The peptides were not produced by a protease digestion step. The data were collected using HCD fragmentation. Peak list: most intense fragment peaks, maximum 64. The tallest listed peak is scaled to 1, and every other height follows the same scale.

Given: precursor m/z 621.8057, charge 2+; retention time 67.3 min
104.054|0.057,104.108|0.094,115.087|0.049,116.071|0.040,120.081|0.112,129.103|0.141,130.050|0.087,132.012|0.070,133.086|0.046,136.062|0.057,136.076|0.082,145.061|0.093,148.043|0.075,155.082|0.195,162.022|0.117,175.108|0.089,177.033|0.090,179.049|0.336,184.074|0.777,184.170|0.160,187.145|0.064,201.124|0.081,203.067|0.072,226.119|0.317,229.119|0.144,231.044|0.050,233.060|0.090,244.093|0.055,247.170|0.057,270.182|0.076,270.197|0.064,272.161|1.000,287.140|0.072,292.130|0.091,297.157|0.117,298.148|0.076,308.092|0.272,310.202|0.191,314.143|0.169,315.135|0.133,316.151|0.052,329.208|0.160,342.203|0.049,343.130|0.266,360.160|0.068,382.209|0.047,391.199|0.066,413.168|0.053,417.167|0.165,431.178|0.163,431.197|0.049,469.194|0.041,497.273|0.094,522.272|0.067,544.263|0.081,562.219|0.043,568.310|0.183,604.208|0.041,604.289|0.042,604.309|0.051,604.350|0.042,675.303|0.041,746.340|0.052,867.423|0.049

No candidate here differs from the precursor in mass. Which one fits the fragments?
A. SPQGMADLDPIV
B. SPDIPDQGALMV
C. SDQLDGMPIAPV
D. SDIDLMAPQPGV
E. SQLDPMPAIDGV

Answer: D, SDIDLMAPQPGV. Counting the matched b and y ions gives 0 for A, 0 for B, 1 for C, 10 for D and 1 for E.

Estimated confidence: 0.99
Identified fragments:
272.161	y3+
568.310	y6+
431.178	b4+
297.157	int. APQ
497.273	y5+
175.108	y2+
544.263	b5+
203.067	b2+
360.160	int. DLM
104.054	M immonium
413.168	b4-H2O+
316.151	b3+
746.340	b7+
342.203	int. IDL
431.197	int. DLMA
382.209	y4-H2O+
675.303	b6+